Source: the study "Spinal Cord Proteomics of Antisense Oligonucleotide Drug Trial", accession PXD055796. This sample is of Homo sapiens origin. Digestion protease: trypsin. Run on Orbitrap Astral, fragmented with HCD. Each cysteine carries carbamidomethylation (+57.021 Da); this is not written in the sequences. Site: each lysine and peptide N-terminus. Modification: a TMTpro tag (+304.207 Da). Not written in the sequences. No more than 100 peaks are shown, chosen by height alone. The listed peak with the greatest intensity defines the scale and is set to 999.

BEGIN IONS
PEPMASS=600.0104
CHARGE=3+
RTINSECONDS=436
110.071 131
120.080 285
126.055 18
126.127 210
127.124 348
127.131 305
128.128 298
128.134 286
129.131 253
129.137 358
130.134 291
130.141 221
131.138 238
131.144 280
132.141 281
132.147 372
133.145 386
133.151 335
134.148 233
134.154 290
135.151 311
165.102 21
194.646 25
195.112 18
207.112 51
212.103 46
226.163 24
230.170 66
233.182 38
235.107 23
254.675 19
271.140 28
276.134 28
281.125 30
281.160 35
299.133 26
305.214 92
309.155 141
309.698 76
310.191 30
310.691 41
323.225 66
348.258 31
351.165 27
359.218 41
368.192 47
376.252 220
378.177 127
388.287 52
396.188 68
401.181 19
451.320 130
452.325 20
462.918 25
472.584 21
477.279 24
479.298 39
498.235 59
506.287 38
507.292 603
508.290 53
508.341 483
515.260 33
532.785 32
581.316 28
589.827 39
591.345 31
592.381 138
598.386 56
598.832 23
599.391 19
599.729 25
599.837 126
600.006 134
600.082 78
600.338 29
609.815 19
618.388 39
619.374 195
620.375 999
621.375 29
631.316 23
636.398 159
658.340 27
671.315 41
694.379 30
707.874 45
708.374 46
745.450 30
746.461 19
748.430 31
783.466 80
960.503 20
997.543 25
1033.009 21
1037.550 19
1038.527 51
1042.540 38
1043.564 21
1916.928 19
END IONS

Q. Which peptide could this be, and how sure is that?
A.
1. AMLPPNSFQGK [confident, 99%]

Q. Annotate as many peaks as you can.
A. 120.08 (imm(F)), 126.13 (tag reporter), 127.12 (tag reporter), 127.13 (tag reporter), 128.13 (tag reporter), 128.13 (tag reporter), 129.13 (tag reporter), 129.14 (tag reporter), 130.13 (tag reporter), 130.14 (tag reporter), 131.14 (tag reporter), 131.14 (tag reporter), 132.14 (tag reporter), 132.15 (tag reporter), 133.15 (tag reporter), 133.15 (tag reporter), 134.15 (tag reporter), 134.15 (tag reporter), 135.15 (tag reporter), 195.11 (internal-PP), 207.11 (internal-SF-CO), 212.10 (internal-PN), 226.16 (y1++), 235.11 (internal-SF), 254.68 (y2++), 276.13 (internal-FQ), 281.13 (internal-PNS-H2O), 299.13 (internal-PNS), 305.21 (intact tag), 309.16 (internal-PPN), 310.19 (y3-NH3++), 348.26 (a1), 376.25 (b1), 396.19 (internal-PPNS), 451.32 (y1), 452.33 (y1 isotope), 479.30 (a2), 507.29 (b2), 508.34 (y2), 532.79 (y7-NH3++), 581.32 (y8-NH3++), 589.83 (y8++), 592.38 (a3), 600.01 (p+++), 600.34 (p+++ isotope), 618.39 (y3-H2O), 619.37 (y3-NH3), 620.38 (b3), 621.38 (b3 isotope), 636.40 (y3), 671.32 (internal-PPNSFQ), 783.47 (y4), 997.54 (b7-H2O)

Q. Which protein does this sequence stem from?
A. 2,4-dienoyl-CoA reductase [(3E)-enoyl-CoA-producing], mitochondrial (DECR1, Q16698), residues 50 to 60.

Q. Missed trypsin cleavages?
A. No missed cleavages.